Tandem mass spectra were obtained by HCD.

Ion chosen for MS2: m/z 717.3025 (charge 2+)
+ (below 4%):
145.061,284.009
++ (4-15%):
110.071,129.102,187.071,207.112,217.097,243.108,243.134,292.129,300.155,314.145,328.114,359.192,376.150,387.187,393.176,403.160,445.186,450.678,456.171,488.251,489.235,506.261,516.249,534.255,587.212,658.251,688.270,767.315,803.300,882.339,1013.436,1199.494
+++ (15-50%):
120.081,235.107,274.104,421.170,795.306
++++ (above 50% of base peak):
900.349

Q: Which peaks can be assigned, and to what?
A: y2 at 243.108; y3 at 314.145; y4 at 445.186; y6 at 688.270; y7 at 803.300; y8 at 900.349; y8++ at 450.678; y9 at 1013.436; y11 at 1199.494; b2 at 235.107; b3 at 292.129; b4 at 421.170; b5 at 534.255; y8-H2O at 882.339; b2-H2O at 217.097; b4-H2O at 403.160; b5-H2O at 516.249; a2 at 207.112; a4 at 393.176; a5 at 506.261; SG internal at 145.061; GE internal at 187.071; EI internal at 243.134; SGE internal at 274.104; GEI internal at 300.155; PDD internal at 328.114; SGEI internal at 387.187; PDDQ internal at 456.171; PDDQM internal at 587.212; PDDQMA internal at 658.251; Imm-H at 110.071; Imm-F at 120.081

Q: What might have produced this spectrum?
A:
* FSGEIPDDQMAHS | 99%

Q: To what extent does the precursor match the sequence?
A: Calculated m/z: 717.3037; error: -1.7 ppm.

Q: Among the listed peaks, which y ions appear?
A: y2, y3, y4, y6, y7, y8, y9 and y11.